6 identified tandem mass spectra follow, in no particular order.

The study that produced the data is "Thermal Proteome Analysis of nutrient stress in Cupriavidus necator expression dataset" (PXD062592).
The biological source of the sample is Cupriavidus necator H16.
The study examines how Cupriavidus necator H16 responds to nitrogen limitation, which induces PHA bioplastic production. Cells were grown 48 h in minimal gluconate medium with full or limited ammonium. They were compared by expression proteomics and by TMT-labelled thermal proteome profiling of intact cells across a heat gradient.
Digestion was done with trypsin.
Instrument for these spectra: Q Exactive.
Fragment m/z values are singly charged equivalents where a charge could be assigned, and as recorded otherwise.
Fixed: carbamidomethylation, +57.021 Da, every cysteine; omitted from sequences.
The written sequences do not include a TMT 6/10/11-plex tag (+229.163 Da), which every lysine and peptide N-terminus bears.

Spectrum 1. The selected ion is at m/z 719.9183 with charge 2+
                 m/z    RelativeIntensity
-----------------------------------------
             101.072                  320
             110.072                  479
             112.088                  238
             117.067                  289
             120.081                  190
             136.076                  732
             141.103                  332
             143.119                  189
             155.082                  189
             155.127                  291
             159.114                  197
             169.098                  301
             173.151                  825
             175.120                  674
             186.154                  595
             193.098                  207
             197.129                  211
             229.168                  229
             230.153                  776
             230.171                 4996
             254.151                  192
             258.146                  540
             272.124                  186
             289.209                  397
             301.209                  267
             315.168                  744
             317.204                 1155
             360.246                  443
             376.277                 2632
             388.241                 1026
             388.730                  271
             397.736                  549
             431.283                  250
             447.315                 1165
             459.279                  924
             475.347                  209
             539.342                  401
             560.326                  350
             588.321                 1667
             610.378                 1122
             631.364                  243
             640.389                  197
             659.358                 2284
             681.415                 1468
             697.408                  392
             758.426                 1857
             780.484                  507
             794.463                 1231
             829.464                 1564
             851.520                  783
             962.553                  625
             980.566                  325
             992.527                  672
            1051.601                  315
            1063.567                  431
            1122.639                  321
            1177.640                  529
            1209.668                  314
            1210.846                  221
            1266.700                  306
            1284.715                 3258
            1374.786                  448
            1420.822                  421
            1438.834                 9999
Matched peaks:
376.277,y1
447.315,y2
610.378,y3
681.415,y4
780.484,y5
851.520,y6
980.566,y7
1051.601,y8
1122.639,y9
317.204,b1
388.241,b2
459.279,b3
588.321,b4
659.358,b5
758.426,b6
829.464,b7
992.527,b8
1063.567,b9
962.553,y7-H2O
289.209,a1
360.246,a2
431.283,a3
560.326,a4
631.364,a5
1438.834,p
272.124,internal-AAE
136.076,imm(Y)
230.171,tag ion
Shortlist:
#1 SAAEAVAYAK, 0.99
Mods: only the fixed ones | Precursor mass error: -0.9 ppm | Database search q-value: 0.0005 | Organism: Cupriavidus necator | Measured neutral mass: 1437.822 Da

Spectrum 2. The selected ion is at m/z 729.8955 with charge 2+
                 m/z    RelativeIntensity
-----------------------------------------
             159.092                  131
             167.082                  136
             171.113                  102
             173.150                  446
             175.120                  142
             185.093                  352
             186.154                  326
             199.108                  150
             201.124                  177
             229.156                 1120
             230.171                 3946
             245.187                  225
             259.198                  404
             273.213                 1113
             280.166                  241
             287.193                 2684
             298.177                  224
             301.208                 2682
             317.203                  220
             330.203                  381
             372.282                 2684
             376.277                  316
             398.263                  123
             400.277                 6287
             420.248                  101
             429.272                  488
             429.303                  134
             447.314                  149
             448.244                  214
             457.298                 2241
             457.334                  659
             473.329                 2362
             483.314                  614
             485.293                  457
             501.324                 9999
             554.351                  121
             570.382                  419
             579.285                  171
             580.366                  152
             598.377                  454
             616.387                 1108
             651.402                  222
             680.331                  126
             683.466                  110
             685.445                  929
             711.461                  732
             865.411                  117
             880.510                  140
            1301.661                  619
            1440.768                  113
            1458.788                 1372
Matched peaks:
376.277,y1
447.314,y2
651.402,y4
880.510,y6
317.203,b1
448.244,b2
579.285,b3
680.331,b4
865.411,b6
429.303,y2-H2O
420.248,a2
1458.788,p
230.171,tag ion
Shortlist:
#1 SMMTQGFAK, 0.90
Mods: only the fixed ones | Precursor mass error: -0.8 ppm | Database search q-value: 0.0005 | Organism: Cupriavidus necator | Measured neutral mass: 1457.776 Da

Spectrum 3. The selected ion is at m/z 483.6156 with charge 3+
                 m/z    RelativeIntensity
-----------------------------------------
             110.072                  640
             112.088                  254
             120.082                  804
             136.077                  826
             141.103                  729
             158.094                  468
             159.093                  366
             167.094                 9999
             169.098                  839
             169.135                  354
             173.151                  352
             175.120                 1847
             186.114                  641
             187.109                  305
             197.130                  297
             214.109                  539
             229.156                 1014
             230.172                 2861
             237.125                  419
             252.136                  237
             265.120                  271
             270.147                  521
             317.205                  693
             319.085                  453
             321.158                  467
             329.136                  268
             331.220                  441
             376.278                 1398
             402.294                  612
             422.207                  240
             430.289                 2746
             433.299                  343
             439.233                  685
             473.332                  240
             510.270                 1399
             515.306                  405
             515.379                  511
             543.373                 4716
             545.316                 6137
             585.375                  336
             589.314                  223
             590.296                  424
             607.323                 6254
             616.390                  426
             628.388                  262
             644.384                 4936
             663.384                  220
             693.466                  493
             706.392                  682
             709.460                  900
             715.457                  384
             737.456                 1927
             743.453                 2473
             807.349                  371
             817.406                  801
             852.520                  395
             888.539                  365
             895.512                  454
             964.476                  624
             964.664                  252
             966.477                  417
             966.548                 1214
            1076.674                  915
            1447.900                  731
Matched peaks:
175.120,y1
439.233,y3
510.270,y4
607.323,y5
706.392,y6
331.220,b1
430.289,b2
545.316,b3
644.384,b4
743.453,b5
158.094,y1-NH3
321.158,y2-NH3
422.207,y3-NH3
589.314,y5-H2O
590.296,y5-NH3
402.294,a2
616.390,a4
715.457,a5
141.103,internal-PA-CO
169.098,internal-PA
169.135,internal-VP-CO
197.130,internal-VP
237.125,internal-TY-CO
252.136,internal-PAT-H2O
265.120,internal-TY
270.147,internal-PAT
112.088,imm(R-NH3)
136.077,imm(Y)
230.172,tag ion
Shortlist:
#1 TVDVVVPATYR, 0.99
Mods: only the fixed ones | Precursor mass error: +0.8 ppm | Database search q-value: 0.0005 | Organism: Cupriavidus necator | Measured neutral mass: 1447.825 Da

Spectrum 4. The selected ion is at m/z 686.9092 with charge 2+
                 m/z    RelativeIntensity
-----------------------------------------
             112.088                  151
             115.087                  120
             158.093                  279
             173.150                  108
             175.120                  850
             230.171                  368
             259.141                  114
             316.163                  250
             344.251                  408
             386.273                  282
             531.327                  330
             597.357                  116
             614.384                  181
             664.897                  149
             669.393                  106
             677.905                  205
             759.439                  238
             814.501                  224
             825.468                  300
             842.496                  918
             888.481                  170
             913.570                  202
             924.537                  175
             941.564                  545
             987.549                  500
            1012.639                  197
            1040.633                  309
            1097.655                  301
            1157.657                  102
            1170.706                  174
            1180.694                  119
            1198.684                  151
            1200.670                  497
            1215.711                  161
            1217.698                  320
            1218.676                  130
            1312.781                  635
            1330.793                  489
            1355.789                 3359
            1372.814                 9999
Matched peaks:
175.120,y1
531.327,y5
759.439,y7
888.481,y8
987.549,y9
386.273,b1
614.384,b3
842.496,b5
941.564,b6
1040.633,b7
1097.655,b8
158.093,y1-NH3
259.141,y2-NH3
316.163,y3-NH3
597.357,b3-NH3
825.468,b5-NH3
924.537,b6-NH3
1180.694,b9-H2O
814.501,a5
913.570,a6
1012.639,a7
677.905,p-H2O++
1372.814,p
112.088,imm(R-NH3)
230.171,tag ion
Shortlist:
#1 RVEVEVVGTR, 0.99
Mods: only the fixed ones | Precursor mass error: +0.1 ppm | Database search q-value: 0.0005 | Organism: Cupriavidus necator | Measured neutral mass: 1371.804 Da

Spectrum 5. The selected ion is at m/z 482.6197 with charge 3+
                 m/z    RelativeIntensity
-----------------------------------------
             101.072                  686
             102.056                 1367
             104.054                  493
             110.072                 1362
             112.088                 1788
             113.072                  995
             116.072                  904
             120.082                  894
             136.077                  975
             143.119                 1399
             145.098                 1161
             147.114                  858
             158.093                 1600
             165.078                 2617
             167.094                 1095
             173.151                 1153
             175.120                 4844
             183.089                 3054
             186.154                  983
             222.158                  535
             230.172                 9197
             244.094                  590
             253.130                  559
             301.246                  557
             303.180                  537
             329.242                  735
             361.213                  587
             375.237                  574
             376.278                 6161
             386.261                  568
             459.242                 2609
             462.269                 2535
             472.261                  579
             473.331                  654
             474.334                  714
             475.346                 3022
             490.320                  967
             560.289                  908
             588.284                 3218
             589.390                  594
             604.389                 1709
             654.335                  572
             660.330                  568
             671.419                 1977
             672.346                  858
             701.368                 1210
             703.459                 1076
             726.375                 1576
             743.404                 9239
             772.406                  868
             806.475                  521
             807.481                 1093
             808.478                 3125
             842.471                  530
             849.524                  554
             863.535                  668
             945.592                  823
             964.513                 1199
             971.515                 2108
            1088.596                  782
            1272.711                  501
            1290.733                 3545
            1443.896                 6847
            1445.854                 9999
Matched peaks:
376.278,y1
475.346,y2
604.389,y3
703.459,y4
743.404,b5
842.471,b6
971.515,b7
726.375,b5-NH3
1445.854,p
102.056,imm(E)
112.088,imm(R-NH3)
230.172,tag ion
Shortlist:
#1 RAGNDVEVK, 0.98
Mods: only the fixed ones | Precursor mass error: -2.1 ppm | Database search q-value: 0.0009 | Measured neutral mass: 1444.837 Da

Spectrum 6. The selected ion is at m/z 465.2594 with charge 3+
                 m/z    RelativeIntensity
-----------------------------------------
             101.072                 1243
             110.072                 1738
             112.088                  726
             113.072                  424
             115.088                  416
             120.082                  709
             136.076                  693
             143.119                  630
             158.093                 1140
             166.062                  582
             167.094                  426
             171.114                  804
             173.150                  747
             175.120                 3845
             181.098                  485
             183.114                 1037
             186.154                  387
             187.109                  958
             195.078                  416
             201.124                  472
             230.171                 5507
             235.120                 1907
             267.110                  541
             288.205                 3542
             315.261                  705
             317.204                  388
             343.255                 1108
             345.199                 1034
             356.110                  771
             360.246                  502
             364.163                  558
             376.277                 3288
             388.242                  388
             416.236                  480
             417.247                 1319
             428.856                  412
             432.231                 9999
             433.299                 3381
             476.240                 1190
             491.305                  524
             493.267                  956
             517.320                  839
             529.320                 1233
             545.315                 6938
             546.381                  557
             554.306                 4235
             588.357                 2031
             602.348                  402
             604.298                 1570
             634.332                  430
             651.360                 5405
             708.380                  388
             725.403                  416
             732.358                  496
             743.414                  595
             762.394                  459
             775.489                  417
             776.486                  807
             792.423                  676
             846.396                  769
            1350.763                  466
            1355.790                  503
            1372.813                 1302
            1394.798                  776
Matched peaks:
175.120,y1
288.205,y2
417.247,y3
554.306,y4
651.360,y5
317.204,b1
432.231,b2
545.315,b3
743.414,b5
158.093,y1-NH3
634.332,y5-NH3
725.403,b5-H2O
517.320,a3
235.120,internal-PH
267.110,internal-HE
364.163,internal-PHE
110.072,imm(H)
112.088,imm(R-NH3)
230.171,tag ion
Shortlist:
#1 SDLPTPHEIR, 0.99
Mods: only the fixed ones | Precursor mass error: -0.0 ppm | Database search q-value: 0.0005 | Organism: Cupriavidus necator | Measured neutral mass: 1392.756 Da